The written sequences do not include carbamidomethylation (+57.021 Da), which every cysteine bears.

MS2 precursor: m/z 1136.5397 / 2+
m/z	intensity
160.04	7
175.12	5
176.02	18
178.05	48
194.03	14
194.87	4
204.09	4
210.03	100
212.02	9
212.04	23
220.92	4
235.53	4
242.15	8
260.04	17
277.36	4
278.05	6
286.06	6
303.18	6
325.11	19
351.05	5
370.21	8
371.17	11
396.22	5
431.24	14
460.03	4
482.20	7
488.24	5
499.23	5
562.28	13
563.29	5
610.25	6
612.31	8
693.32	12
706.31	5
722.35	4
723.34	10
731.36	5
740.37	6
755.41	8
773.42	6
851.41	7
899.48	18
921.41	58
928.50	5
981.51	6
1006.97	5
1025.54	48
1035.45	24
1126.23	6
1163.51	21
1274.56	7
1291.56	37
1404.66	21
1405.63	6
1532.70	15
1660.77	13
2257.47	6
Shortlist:
1. IQQNQQQIQQNPMMMQQR (near certain, 99%)
Theoretical neutral mass: 2271.0671 Da
Precursor error: -1.0 ppm
Share of listed intensity explained: 42%
Residues the ladder does not order: I1-Q2, N4-Q5, P12-M13
Ions assigned: 175.12 y1; 242.15 b2; 303.18 y2; 370.21 b3; 371.17 QQN internal; 431.24 y3; 499.23 QQNQ internal; 562.28 y4; 612.31 b5; 693.32 y5; 722.35 b6-H2O; 723.34 b6-NH3; 740.37 b6; 851.41 b7-NH3; 921.41 y7; 981.51 b8; 1035.45 y8; 1163.51 y9; 1274.56 y10-NH3; 1291.56 y10; 1404.66 y11; 1532.70 y12; 1660.77 y13

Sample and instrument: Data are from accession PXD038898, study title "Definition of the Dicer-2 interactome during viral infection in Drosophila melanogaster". The sample derives from Drosophila melanogaster. Sample details: material: whole adult flies; extract: anti-GFP immunoprecipitate. Cleaved with trypsin. Acquisition was done on Q Exactive.